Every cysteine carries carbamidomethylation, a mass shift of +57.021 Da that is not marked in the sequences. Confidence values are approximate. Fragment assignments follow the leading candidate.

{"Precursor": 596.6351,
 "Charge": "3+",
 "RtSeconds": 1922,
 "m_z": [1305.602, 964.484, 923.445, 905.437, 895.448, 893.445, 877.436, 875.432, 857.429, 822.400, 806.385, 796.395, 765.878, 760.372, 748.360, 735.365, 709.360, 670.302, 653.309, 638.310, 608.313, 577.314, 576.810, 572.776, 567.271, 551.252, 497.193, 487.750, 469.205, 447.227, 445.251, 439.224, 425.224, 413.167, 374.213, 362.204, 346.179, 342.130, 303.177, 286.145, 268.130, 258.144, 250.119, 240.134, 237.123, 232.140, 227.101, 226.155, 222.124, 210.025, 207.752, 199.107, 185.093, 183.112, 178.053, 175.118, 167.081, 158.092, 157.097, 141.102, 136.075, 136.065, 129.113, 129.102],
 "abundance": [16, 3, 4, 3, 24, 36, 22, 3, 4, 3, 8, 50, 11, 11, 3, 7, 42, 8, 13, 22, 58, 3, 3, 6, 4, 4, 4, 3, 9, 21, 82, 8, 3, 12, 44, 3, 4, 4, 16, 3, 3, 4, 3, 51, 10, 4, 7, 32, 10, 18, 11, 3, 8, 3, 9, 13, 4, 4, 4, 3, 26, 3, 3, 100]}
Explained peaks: 129.113 [imm. R]; 136.075 [imm. Y]; 157.097 [int PS-CO]; 158.092 [y1-NH3]; 167.081 [int PS-H2O]; 175.118 [y1]; 185.093 [int PS]; 199.107 [int PE-CO]; 226.155 [int KP]; 227.101 [int PE]; 232.140 [y2]; 240.134 [b2-H2O]; 258.144 [b2]; 303.177 [y3]; 342.130 [int PED]; 346.179 [y7-H2O²⁺]; 374.213 [y4]; 413.167 [int PEDA]; 439.224 [b8-H2O²⁺]; 445.251 [y5]; 447.227 [y9²⁺]; 487.750 [b9-H2O²⁺]; 567.271 [int PKPED]; 608.313 [y6]; 638.310 [int PKPEDA]; 653.309 [y13²⁺]; 709.360 [y7]; 765.878 [y15²⁺]; 796.395 [y8]; 875.432 [y9-H2O]; 877.436 [b8-H2O]; 893.445 [y9]; 895.448 [b8]; 964.484 [y10]; 1305.602 [y13]
Peptide: EKPKPEDAPSTYAAAGR
P(correct): 99%
Close rivals: none close
Precursor error: -0.8 ppm
Explained intensity: 72%
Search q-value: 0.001
Protein match: UTP--glucose-1-phosphate uridylyltransferase (RAM_42685, A0A9R0UDE3)
Residues: 198-214
Cleavage: one end was not made by the enzyme
Residues whose order the peaks leave open: E1-K2, P3-K4, P5-D7

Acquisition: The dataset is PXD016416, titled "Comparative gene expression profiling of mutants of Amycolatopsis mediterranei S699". Sample source (organism): Amycolatopsis mediterranei S699. Sample details: material: cells. Digest: trypsin. The measurements were made on Q Exactive.